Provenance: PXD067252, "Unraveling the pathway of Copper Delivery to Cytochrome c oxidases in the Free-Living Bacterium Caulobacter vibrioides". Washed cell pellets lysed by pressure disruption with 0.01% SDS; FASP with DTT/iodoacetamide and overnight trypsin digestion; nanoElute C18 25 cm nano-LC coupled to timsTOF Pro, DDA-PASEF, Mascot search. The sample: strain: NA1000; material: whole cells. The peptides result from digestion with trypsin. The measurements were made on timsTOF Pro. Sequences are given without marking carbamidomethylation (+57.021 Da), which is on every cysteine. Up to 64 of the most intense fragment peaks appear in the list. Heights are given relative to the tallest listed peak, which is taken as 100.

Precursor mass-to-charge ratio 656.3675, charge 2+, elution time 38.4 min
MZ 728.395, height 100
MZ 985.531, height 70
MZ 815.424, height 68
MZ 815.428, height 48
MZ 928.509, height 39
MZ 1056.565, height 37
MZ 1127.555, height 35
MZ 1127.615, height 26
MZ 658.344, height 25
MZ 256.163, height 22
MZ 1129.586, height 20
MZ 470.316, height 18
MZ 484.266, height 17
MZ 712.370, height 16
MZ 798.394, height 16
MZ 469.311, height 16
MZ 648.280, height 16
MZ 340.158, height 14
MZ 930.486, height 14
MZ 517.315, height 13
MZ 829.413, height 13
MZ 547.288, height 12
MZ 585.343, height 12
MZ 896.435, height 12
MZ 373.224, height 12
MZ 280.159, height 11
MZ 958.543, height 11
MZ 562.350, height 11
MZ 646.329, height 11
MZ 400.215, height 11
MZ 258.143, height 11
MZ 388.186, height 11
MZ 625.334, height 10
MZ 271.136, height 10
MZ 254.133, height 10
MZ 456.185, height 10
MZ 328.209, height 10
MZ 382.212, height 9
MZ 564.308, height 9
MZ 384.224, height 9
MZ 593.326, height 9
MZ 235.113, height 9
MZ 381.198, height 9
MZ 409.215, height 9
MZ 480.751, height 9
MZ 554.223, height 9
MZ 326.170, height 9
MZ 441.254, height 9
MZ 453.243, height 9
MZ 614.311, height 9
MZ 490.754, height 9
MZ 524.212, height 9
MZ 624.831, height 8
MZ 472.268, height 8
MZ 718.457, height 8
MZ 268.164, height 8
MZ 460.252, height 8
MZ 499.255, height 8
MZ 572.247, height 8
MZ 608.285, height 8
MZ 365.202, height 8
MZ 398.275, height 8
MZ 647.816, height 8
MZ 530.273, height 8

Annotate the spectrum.
256.163 is b3; 258.143 is GLS internal; 326.170 is PDL internal; 384.224 is b5; 484.266 is y9-H2O++; 564.308 is y11++; 614.311 is y5-NH3; 728.395 is y6; 798.394 is y7-NH3; 815.424 is y7; 928.509 is y8; 985.531 is y9; 1056.565 is y10; 1127.615 is y11

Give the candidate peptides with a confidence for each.
1) AIAAGLSPDLLDR (confidence 99%)

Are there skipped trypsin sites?
It has none.

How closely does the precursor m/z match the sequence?
Referenced to the computed m/z of 656.3670, the error is +0.8 ppm.